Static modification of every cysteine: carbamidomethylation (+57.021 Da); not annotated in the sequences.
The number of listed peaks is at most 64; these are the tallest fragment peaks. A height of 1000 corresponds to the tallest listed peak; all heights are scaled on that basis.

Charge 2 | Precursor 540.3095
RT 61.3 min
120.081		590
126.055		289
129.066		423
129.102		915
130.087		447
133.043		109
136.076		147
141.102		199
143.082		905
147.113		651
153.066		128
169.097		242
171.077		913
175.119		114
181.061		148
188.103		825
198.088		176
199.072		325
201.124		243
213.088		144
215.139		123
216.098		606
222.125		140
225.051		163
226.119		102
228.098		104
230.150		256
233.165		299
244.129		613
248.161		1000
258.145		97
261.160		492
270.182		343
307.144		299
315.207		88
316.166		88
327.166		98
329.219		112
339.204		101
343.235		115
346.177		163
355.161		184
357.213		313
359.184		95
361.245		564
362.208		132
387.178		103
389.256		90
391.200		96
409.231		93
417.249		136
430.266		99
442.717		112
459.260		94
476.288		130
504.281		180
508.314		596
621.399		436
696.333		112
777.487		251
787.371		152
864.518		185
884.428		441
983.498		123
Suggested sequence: NTSGVLFLTK
Certainty: very high
Matched intensity: 53% | Protein match: Ion-translocating oxidoreductase complex subunit C (nqrA, Q73PG1) | Taxon: Treponema denticola
Assigned peaks: 147.113 is y1; 248.161 is y2; 361.245 is y3; 508.314 is y4; 621.399 is y5; 777.487 is y7; 864.518 is y8; 216.098 is b2; 129.102 is y1-H2O; 130.087 is y1-NH3; 230.150 is y2-H2O; 343.235 is y3-H2O; 198.088 is b2-H2O; 199.072 is b2-NH3; 188.103 is a2; 226.119 is internal SGV-H2O; 244.129 is internal SGV; 270.182 is internal GVL; 357.213 is internal SGVL; 362.208 is internal FLT; 417.249 is internal GVLF; 120.081 is immonium F

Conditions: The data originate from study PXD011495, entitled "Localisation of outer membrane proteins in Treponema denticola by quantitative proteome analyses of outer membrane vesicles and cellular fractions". Source species: Treponema denticola ATCC 35405. Conditions of this sample: strain: ATCC 35405. The proteins underwent trypsin digestion. Mass spectrometer: Q Exactive. Fragmentation method: HCD.